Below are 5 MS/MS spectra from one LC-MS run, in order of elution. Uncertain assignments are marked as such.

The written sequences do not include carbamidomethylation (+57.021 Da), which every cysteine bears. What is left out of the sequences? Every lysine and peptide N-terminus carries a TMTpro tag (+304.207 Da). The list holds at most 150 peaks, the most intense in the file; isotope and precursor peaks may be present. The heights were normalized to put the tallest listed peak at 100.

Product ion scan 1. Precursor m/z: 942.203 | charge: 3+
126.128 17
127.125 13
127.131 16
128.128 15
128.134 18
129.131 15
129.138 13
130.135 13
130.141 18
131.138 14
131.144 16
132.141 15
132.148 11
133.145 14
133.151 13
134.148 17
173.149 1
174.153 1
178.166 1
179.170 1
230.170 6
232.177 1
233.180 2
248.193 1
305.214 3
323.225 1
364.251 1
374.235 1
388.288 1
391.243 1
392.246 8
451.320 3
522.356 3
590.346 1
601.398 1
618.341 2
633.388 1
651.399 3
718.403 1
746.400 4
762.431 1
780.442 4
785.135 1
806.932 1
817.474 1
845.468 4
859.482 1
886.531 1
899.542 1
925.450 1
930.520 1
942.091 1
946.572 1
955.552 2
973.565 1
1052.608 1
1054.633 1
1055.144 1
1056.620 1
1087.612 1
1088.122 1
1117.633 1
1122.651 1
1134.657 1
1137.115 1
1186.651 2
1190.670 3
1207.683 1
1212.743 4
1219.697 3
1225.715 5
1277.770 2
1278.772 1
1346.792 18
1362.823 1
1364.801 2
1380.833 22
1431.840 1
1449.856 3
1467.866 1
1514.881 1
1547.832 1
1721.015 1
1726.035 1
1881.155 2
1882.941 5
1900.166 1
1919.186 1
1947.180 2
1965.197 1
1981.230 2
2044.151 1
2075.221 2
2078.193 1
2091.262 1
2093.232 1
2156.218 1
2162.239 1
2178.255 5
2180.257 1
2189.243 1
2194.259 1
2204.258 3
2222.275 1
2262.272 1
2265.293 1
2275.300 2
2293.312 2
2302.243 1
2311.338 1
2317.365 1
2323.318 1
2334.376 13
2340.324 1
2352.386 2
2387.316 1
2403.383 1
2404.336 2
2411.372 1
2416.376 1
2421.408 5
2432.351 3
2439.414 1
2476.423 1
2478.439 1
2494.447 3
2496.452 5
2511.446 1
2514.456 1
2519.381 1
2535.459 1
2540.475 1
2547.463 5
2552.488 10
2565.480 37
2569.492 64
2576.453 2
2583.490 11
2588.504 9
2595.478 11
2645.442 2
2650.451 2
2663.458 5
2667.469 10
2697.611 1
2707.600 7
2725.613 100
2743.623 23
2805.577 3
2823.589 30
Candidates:
1. SPEQVKS[+79.9663]PAKEEAK [0.98]
Cleavages seen: 11 of 13
Taxon: Rattus norvegicus
Annotation:
  451.320 y1
  522.356 y2
  651.399 y3
  780.442 y4
  1212.743 y5
  1380.833 y7
  1547.832 y8
  392.246 b1
  618.341 b3
  746.400 b4
  845.468 b5
  1277.770 b6
  806.932 b9^2
  1087.612 b11^2
  633.388 y3-18
  762.431 y4-18
  1362.823 y7-18
  1449.856 y8-98
  1981.230 y10-98
  2189.243 y11-18
  1055.144 y11-98^2
  1346.792 b7-98
  1514.881 b9-98
  1947.180 b10-98
  364.251 a1
  590.346 a3
  718.403 a4
  817.474 a5
  305.214 tag ion
  126.128 tag reporter
  127.125 tag reporter
  127.131 tag reporter
  128.128 tag reporter
  128.134 tag reporter
  129.131 tag reporter
  129.138 tag reporter
  130.135 tag reporter
  130.141 tag reporter
  131.138 tag reporter
  131.144 tag reporter
  132.141 tag reporter
  132.148 tag reporter
  133.145 tag reporter
  133.151 tag reporter
  134.148 tag reporter
  1088.122 b11^2+i
  1278.772 b6+i

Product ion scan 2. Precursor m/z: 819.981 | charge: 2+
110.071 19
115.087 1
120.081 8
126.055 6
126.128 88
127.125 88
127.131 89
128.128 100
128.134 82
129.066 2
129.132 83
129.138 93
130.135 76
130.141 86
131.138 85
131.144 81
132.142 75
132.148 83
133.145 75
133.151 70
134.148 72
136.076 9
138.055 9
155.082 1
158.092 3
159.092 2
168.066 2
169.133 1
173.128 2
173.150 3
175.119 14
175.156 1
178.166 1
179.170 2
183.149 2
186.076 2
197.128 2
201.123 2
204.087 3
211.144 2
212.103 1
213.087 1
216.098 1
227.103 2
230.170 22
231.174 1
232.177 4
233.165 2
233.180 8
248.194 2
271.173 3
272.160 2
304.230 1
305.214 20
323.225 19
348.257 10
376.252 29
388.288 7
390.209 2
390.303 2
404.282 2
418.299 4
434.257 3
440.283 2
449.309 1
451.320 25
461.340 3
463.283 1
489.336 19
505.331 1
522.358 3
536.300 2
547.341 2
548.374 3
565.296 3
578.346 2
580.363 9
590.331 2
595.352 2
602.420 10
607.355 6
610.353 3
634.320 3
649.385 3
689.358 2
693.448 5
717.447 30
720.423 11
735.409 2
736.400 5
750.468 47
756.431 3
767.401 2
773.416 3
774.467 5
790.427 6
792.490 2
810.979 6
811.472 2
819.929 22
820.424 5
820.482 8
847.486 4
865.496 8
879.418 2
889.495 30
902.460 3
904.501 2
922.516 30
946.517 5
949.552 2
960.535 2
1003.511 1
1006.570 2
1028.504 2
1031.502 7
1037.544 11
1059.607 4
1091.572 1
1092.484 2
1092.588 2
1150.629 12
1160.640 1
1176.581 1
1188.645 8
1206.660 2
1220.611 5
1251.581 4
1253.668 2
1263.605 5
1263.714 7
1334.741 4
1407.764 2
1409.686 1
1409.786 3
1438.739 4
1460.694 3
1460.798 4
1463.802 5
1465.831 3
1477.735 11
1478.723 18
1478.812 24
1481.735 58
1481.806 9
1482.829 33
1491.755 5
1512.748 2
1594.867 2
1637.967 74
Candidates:
1. AILDGN[+0.9840]GLEK [0.99]
Cleavages seen: 9 of 9
Annotation:
  451.320 y1
  580.363 y2
  693.448 y3
  750.468 y4
  865.496 y5
  922.516 y6
  1037.544 y7
  1150.629 y8
  1263.714 y9
  376.252 b1
  489.336 b2
  602.420 b3
  717.447 b4
  774.467 b5
  889.495 b6
  946.517 b7
  1059.607 b8
  1188.645 b9
  847.486 y5-18
  904.501 y6-18
  348.257 a1
  461.340 a2
  810.979 prec-18^2
  305.214 tag ion
  126.128 tag reporter
  127.125 tag reporter
  127.131 tag reporter
  128.128 tag reporter
  128.134 tag reporter
  129.132 tag reporter
  129.138 tag reporter
  130.135 tag reporter
  130.141 tag reporter
  131.138 tag reporter
  131.144 tag reporter
  132.142 tag reporter
  132.148 tag reporter
  133.145 tag reporter
  133.151 tag reporter
  134.148 tag reporter

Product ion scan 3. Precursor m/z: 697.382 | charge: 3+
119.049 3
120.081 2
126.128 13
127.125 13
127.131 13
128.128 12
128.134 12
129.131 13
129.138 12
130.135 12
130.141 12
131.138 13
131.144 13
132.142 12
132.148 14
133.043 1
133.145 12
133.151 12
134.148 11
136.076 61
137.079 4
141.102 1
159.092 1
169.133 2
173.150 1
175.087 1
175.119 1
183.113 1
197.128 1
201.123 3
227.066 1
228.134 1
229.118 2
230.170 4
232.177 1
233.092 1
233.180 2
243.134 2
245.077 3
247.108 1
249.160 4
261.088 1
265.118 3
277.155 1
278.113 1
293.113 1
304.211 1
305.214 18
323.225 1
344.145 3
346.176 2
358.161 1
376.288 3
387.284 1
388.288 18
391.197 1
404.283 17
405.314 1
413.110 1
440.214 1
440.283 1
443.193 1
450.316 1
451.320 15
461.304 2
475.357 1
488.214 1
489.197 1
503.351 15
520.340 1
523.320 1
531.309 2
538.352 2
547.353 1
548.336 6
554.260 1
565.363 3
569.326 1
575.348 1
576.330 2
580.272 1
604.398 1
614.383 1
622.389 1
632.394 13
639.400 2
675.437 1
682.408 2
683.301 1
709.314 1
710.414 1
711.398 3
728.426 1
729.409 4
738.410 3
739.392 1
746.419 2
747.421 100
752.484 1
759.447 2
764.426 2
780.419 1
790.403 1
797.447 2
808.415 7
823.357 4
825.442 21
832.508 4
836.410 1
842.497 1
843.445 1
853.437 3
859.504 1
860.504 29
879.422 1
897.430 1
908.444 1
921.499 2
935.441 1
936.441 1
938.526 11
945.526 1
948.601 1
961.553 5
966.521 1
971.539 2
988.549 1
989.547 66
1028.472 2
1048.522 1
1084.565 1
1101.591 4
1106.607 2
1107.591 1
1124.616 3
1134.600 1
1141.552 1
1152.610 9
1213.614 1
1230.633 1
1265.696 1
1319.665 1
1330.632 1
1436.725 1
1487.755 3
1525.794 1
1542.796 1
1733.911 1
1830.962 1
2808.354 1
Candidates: no confident match

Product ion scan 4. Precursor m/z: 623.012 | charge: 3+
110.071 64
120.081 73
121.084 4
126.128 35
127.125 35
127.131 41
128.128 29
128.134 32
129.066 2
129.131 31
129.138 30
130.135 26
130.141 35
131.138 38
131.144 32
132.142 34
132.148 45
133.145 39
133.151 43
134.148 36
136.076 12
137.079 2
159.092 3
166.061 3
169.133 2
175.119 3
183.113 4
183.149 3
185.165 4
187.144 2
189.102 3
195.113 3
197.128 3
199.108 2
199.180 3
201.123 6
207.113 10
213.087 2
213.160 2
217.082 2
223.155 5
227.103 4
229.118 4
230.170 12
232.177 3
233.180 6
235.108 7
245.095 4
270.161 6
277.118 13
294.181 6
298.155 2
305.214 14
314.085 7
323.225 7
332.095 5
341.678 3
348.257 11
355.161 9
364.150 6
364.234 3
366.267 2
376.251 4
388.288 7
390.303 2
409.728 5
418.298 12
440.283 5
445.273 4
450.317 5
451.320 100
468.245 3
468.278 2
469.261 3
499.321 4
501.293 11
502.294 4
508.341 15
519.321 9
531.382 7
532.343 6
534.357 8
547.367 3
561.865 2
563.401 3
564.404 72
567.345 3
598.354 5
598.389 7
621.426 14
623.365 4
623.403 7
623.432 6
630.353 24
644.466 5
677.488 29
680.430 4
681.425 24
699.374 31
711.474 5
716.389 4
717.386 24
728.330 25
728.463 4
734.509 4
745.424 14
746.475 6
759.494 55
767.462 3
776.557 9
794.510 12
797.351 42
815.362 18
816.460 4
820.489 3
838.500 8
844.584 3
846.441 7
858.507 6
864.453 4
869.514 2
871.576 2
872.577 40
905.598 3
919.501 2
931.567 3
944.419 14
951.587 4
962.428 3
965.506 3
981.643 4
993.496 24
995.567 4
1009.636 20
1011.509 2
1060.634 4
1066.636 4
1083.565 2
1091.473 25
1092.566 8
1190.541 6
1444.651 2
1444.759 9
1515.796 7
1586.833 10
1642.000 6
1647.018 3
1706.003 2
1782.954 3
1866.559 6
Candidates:
1. AS[+79.9663]GQSFEVILK [0.98]
Cleavages seen: 8 of 10
Taxon: Rattus norvegicus
Annotation:
  451.320 y1
  564.404 y2
  677.488 y3
  776.557 y4
  905.598 y5
  376.251 b1
  728.330 b4
  815.362 b5
  962.428 b6
  1091.473 b7
  1190.541 b8
  445.273 b2-98
  630.353 b4-98
  717.386 b5-98
  797.351 b5-18
  864.453 b6-98
  944.419 b6-18
  993.496 b7-98
  1092.566 b8-98
  348.257 a1
  185.165 int(VI-28)
  201.123 int(EV-28)
  207.113 int(SF-28)
  213.160 int(VI)
  229.118 int(EV)
  235.108 int(SF)
  277.118 int(FE)
  364.150 int(SFE)
  120.081 Imm-F
  305.214 tag ion
  126.128 tag reporter
  127.125 tag reporter
  127.131 tag reporter
  128.128 tag reporter
  128.134 tag reporter
  129.131 tag reporter
  129.138 tag reporter
  130.135 tag reporter
  130.141 tag reporter
  131.138 tag reporter
  131.144 tag reporter
  132.142 tag reporter
  132.148 tag reporter
  133.145 tag reporter
  133.151 tag reporter
  134.148 tag reporter
  121.084 Imm-F+i

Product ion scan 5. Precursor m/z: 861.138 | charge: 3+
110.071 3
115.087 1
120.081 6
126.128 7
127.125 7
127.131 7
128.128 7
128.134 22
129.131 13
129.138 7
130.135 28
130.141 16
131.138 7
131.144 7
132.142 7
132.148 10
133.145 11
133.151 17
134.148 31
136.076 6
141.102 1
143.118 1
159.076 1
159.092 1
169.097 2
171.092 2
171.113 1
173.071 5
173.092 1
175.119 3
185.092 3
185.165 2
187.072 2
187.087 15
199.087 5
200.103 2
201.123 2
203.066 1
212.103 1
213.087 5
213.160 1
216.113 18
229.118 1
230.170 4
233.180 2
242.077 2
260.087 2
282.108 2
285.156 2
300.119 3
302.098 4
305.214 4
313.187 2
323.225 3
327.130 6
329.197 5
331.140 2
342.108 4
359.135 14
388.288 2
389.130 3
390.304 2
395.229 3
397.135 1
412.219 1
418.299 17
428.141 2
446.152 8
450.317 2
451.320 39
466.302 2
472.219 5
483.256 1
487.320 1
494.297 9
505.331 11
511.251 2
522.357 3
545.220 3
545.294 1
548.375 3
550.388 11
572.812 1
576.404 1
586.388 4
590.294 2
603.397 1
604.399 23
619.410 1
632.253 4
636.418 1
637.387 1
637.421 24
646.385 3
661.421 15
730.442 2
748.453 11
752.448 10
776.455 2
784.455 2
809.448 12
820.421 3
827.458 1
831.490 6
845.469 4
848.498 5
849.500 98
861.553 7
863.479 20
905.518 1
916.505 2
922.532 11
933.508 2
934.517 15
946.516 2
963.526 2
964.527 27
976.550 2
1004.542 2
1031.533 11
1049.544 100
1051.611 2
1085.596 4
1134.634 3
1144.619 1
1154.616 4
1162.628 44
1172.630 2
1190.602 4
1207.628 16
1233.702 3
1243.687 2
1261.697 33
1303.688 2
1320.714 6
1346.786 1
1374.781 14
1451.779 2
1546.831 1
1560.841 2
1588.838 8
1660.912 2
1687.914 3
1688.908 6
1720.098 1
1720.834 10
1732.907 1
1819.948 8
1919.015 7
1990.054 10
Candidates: unassigned

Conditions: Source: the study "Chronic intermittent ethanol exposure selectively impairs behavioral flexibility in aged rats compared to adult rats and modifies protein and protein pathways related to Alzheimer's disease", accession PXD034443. The sample was sourced from Rattus norvegicus. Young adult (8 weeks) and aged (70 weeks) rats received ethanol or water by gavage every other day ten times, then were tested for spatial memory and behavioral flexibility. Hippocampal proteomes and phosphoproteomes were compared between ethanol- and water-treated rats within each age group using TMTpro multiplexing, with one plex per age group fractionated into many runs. Sample conditions: material: hippocampus; time: young adult (8 weeks old at start); tmt mix: ethanol gavage and water gavage rats; fraction: 23. Protease for the digest: trypsin. The mass spectrometer was Q Exactive HF.